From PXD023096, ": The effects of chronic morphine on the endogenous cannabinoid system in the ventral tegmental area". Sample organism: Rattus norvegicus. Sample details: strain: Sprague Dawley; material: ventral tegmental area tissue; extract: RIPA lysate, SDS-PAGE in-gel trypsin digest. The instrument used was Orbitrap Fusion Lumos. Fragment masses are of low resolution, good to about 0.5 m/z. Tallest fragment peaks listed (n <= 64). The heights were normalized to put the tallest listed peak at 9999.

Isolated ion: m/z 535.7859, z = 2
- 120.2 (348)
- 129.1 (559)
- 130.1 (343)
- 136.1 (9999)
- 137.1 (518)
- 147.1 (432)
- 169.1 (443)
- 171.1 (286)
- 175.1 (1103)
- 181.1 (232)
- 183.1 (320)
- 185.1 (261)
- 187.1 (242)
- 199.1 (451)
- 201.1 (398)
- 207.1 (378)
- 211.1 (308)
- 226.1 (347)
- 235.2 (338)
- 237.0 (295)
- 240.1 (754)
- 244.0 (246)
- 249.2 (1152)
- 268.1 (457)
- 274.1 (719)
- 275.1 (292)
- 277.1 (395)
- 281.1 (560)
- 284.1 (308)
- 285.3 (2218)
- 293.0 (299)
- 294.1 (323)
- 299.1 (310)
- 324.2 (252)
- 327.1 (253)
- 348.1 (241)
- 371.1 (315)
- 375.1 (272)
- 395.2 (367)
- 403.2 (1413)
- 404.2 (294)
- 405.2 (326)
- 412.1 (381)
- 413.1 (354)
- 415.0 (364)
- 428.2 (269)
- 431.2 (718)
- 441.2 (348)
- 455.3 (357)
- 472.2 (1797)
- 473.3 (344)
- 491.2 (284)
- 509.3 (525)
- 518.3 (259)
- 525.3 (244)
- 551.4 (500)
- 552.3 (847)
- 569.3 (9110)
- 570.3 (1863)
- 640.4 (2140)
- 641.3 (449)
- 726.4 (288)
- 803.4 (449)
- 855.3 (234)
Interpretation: (pyro)-QGVYAPPTVR
Chance of being right: 99%
PTMs: cyclisation to pyroglutamate on the N-terminus
Intensity explained: 69%
Protein: MAM domain-containing glycosylphosphatidylinositol anchor protein 2 (Mdga2, P60756)
Protein positions: 21-30
Organism: Rattus norvegicus
Precursor neutral mass: 1069.557 Da
Order not fixed by the main ion series: Q1-G2
Explained peaks:
* 136.1 = Imm-Y
* 169.1 = b(2)+
* 175.1 = y(1)+
* 240.1 = a(3)+
* 268.1 = b(3)+
* 274.1 = y(2)+
* 285.3 = y(5)++
* 375.1 = y(3)+
* 403.2 = a(4)+
* 431.2 = b(4)+
* 472.2 = y(4)+
* 473.3 = y(4)+ isotope
* 551.4 = y(5)-H2O+
* 552.3 = y(5)-NH3+
* 569.3 = y(5)+
* 570.3 = y(5)+ isotope
* 640.4 = y(6)+
* 641.3 = y(6)+ isotope
* 803.4 = y(7)+